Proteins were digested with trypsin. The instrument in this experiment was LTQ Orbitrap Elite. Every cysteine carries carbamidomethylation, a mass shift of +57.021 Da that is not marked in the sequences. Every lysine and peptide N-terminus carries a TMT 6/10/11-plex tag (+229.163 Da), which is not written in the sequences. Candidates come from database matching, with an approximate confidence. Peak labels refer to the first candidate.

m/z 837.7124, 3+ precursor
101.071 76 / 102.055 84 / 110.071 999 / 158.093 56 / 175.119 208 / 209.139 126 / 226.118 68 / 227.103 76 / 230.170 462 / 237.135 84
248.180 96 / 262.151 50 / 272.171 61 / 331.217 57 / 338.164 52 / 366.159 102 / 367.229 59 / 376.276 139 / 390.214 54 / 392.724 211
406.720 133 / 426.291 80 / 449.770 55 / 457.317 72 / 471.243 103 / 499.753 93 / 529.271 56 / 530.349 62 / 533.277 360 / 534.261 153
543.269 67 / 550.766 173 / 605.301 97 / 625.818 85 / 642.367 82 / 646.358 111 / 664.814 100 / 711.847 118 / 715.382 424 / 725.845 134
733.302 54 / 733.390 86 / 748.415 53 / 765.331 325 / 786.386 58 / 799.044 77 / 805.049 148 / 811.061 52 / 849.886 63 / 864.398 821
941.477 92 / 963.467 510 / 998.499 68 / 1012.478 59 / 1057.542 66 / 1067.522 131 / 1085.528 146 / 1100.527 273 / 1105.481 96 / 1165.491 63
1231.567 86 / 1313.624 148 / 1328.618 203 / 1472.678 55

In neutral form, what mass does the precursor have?
The value is 2510.115 Da, the product of (m/z − 1.00728) and 3.

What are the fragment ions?
175.119,y1
262.151,y2
390.214,y3
605.301,y5
765.331,y6
864.398,y7
963.467,y8
1100.527,y9
550.766,y9(2+)
1231.567,y10
1328.618,y11
664.814,y11(2+)
1472.678,y13
849.886,y15(2+)
331.217,b1
533.277,b3
646.358,b4
158.093,y1-NH3
715.382,b5-H3PO4
941.477,b7-H3PO4
998.499,b8-H3PO4
1085.528,b9-H3PO4
1165.491,b9-H2O
1313.624,b11-H3PO4
725.845,b12-H3PO4(2+)
1012.478,b17-H3PO4(2+)
805.049,precursor-H3PO4(3+)
209.139,HV-CO internal
227.103,PE internal
237.135,HV internal
366.159,PMH internal
101.071,imm Q
102.055,imm E
110.071,imm H
230.170,tag ion

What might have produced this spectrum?
* TSDLS[Phospho]PEGSPMHVVCSQQSR (99%)

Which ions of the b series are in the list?
b1, b3 and b4.

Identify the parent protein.
Similar to ezrin-binding partner PACE-1 (Predicted), isoform CRA_a (Scyl3, A6IDC6), residues 431 to 450.